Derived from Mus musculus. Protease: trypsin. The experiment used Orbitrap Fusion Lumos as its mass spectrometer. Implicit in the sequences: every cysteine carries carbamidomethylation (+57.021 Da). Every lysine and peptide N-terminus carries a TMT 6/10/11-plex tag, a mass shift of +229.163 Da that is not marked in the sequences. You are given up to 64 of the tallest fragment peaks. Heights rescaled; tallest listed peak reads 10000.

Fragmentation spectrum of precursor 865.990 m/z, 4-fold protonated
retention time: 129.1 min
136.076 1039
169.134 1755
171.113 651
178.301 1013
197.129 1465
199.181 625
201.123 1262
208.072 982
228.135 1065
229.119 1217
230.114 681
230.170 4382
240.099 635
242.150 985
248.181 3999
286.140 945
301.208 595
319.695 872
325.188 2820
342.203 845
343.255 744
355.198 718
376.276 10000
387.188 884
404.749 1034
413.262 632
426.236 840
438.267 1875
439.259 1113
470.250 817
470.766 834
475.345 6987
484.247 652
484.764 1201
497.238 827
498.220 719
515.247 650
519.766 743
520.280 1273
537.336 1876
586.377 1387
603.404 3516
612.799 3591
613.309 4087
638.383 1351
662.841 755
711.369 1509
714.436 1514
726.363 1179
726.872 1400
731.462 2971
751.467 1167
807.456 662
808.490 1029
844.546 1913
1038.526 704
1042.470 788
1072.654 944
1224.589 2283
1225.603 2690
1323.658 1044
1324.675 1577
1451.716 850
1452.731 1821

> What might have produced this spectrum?
AHVTLGCAADVQPVQTGLDLLDILQQVK (prob. 99%)

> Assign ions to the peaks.
376.276 y1, 475.345 y2, 230.170 tag ion, 613.309 b10²⁺, 603.404 y3, 731.462 y4, 325.188 int(VQP), 844.546 y5, 537.336 b3, 438.267 b2, 169.134 int(PV-CO), 714.436 y4-NH3, 197.129 int(PV), 726.872 b12²⁺, 586.377 y3-NH3, 638.383 b4, 520.280 b8²⁺, 201.123 int(VT), 229.119 int(LD), 484.764 b7²⁺, 751.467 b5, 228.135 int(VQ), 404.749 b6²⁺, 808.490 b6, 242.150 int(LQ), 286.140 int(ADV), 1072.654 y7, 387.188 int(TGLD), 319.695 b4²⁺, 342.203 int(LDL), 426.236 int(PVQT), 230.114 int(QT), 171.113 int(LG), 301.208 b1

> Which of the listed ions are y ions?
y1, y2, y3, y4, y5 and y7.

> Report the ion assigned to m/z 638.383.
m/z 638.383 represents b4, namely the first 4 residues (AHVT), charge 1+.

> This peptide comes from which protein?
2',3'-cyclic-nucleotide 3'-phosphodiesterase (Cnp, P16330), residues 328 to 355.

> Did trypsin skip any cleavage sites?
None were missed.